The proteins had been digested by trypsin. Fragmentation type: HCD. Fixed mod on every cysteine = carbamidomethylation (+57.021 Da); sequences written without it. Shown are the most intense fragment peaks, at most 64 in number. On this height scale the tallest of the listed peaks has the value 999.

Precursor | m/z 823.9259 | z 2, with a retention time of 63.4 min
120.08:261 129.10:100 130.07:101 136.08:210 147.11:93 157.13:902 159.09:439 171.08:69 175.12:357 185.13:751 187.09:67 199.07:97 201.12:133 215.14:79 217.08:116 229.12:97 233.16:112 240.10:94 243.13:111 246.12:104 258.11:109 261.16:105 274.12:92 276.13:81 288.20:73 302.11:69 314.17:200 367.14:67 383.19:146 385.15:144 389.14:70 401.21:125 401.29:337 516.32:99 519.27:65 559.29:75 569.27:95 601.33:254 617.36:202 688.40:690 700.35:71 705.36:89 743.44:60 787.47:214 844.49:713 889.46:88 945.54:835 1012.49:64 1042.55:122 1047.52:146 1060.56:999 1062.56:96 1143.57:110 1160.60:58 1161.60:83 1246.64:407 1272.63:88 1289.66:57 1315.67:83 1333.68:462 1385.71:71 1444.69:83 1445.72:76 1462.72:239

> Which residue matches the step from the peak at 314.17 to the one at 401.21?
The spacing comes out at 87.04. That corresponds to serine (S), residue mass 87.03.

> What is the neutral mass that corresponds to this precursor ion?
1645.837 Da, calculated as (m/z − 1.00728) × 2.

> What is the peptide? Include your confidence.
1) AIESWDTGVATDLLR | 0.99

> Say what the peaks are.
* 175.12 = y1
* 288.20 = y2
* 401.29 = y3
* 516.32 = y4
* 617.36 = y5
* 688.40 = y6
* 787.47 = y7
* 844.49 = y8
* 945.54 = y9
* 1060.56 = y10
* 1246.64 = y11
* 1333.68 = y12
* 1462.72 = y13
* 185.13 = b2
* 314.17 = b3
* 401.21 = b4
* 1042.55 = y10-H2O
* 1315.67 = y12-H2O
* 383.19 = b4-H2O
* 569.27 = b5-H2O
* 157.13 = a2
* 199.07 = internal-ES-H2O
* 201.12 = internal-DL-CO
* 215.14 = internal-IE-CO
* 217.08 = internal-ES
* 229.12 = internal-DL
* 243.13 = internal-IE
* 246.12 = internal-SW-CO
* 274.12 = internal-SW
* 302.11 = internal-WD
* 389.14 = internal-SWD
* 159.09 = immonium W

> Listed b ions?
b2, b3 and b4.

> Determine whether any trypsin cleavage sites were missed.
Missed cleavages: none.

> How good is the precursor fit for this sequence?
A theoretical m/z of 823.9229 puts the error at +3.7 ppm.

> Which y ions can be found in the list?
y1, y2, y3, y4, y5, y6, y7, y8, y9, y10, y11, y12 and y13.